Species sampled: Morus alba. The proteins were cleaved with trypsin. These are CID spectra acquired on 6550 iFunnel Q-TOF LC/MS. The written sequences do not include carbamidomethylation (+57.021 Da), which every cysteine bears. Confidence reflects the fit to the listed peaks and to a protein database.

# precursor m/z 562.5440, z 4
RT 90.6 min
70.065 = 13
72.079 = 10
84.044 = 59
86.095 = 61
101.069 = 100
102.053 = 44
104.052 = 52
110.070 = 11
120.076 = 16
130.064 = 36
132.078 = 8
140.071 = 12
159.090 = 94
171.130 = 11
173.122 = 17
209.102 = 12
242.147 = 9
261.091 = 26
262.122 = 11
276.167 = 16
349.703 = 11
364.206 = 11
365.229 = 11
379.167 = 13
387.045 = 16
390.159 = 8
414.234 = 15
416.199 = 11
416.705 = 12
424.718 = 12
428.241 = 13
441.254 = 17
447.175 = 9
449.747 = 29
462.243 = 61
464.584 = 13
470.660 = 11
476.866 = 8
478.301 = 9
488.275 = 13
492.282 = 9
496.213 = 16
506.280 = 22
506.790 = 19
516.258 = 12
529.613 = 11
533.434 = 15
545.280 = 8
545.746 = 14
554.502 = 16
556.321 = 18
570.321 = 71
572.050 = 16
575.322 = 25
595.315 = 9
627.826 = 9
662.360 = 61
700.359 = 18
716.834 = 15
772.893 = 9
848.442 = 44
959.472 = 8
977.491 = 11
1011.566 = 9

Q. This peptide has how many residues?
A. It contains 19 residues.

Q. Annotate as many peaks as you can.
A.
276.167 y2 +TR
462.243 y3 +W
575.322 y4 +L
662.360 y5 +S
848.442 y6 +W
424.718 y6^2+
977.491 y7 +E
209.102 b2 +AH
516.258 b5 +AVH
414.234 b8^2+ +PIT
449.747 b9^2+ +A
1011.566 b10 +L
570.321 b11^2+ +Q
700.359 b13^2+ +ME
959.472 y7-H2O
595.315 b6-H2O
242.147 int. LQ
261.091 int. ME
70.065 P immonium
72.079 V immonium
84.044 E-H2O immonium
86.095 L/I immonium
101.069 Q immonium
102.053 E immonium
104.052 M immonium
110.070 H immonium
159.090 W immonium

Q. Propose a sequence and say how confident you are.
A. AHAVHPITALQMEWSLWTR (0.99)